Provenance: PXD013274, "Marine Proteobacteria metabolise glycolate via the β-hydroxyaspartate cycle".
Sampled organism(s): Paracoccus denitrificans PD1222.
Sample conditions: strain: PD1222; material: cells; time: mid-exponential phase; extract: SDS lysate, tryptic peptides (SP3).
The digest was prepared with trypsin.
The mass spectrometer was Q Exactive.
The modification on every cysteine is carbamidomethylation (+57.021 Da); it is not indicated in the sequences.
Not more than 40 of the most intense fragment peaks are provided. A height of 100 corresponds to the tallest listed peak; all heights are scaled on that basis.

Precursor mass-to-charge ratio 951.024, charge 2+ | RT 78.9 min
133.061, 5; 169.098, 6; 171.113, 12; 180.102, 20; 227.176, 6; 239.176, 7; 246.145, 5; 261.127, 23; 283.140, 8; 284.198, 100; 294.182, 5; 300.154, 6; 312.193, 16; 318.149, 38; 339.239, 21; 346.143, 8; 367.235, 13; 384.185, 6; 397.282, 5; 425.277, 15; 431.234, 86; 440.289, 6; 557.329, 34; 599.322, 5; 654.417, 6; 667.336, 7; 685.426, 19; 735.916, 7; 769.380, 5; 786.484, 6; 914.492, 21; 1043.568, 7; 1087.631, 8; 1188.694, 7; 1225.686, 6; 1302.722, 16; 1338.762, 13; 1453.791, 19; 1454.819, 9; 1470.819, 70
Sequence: LGLM[Oxidation]PANTTSLTKPTLIN (99%)
Modifications: oxidation on M4 | Elemental formula: C83H145N21O27S | Theoretical neutral mass: 1900.0339 Da | Explained intensity: 79% | Bond coverage: 10 of 17 | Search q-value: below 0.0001 | Protein's organism: Paracoccus denitrificans | Neutral mass: 1900.033 Da | Stretches of unproven order: L1-G2, P5-A6, T9-T12, P14-L16
Ion assignments: b3 = 284.198; b4 = 431.234; y14 = 1470.819; internal-GLM[Oxidation] = 318.149; y5 = 557.329; internal-LM[Oxidation] = 261.127; y6 = 685.426; y14-NH3 = 1453.791; internal-PTL = 312.193; y12 = 1302.722; internal-PTLI = 425.277; b4-CH4SO = 367.235; b2 = 171.113; internal-PAN = 283.140; y10 = 1087.631; y14(2+) = 735.916; y11 = 1188.694; internal-PANT = 384.185; internal-LI = 227.176; internal-LTKP = 440.289; internal-PA = 169.098; b6 = 599.322; internal-PTL-H2O = 294.182; y2 = 246.145; y1 = 133.061